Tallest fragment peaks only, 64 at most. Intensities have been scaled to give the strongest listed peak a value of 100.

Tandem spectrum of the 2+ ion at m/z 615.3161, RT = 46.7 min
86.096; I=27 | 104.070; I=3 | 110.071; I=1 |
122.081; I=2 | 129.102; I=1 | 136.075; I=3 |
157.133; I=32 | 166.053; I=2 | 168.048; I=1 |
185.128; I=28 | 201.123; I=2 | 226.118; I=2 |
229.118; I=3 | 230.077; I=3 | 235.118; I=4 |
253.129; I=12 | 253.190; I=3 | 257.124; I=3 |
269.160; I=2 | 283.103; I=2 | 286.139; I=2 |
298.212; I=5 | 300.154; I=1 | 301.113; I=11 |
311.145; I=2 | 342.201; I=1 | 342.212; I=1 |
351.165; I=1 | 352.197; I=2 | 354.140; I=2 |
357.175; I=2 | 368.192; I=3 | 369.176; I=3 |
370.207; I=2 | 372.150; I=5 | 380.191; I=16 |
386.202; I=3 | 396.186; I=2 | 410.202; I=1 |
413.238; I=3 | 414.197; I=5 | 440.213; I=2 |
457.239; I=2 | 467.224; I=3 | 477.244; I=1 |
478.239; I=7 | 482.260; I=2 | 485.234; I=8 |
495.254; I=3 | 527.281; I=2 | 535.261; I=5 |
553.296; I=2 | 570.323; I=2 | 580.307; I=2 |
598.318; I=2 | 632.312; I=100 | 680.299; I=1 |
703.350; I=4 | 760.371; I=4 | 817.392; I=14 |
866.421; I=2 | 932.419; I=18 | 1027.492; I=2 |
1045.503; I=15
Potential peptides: {"AILDGGAPGPQPH": "secure, 99%"}
Mods: none
Chemical formula: C54H84N16O17
Error: -1.9 ppm
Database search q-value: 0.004
Taxon: Homo sapiens
Measured neutral mass: 1228.618 Da
Stretches of unproven order: A1-I2, P10-Q11, P12-H13
Assigned peaks:
* 86.096 = imm. L/I
* 110.071 = imm. H
* 157.133 = a2
* 185.128 = b2
* 201.123 = internal-LD-28
* 226.118 = internal-PQ
* 229.118 = internal-LD
* 230.077 = internal-DGG
* 235.118 = y2-18
* 253.129 = y2
* 286.139 = internal-LDG
* 298.212 = b3
* 301.113 = internal-DGGA
* 342.201 = internal-ILD
* 380.191 = internal-PGPQ
* 413.238 = b4
* 477.244 = internal-PGPQP
* 478.239 = y4
* 527.281 = b6
* 535.261 = y5
* 570.323 = a7
* 580.307 = b7-18
* 598.318 = b7
* 632.312 = y6
* 703.350 = y7
* 760.371 = y8
* 817.392 = y9
* 932.419 = y10
* 1027.492 = y11-18
* 1045.503 = y11

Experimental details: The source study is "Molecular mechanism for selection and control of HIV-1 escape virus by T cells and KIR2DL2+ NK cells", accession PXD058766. Organisms in this study: Homo sapiens and Human immunodeficiency virus 1. Experimental condition: strain: CD4.221-C*12:02; material: B lymphoblastoid cells; treatment: HIV-1 NL4-3 infection; genotype: virus wild type; time: 3 days post infection; extract: HLA class I peptides (W6/32 immunoprecipitation); fraction: even fraction pool. No protease was used to prepare these peptides. Measured on Q Exactive HF.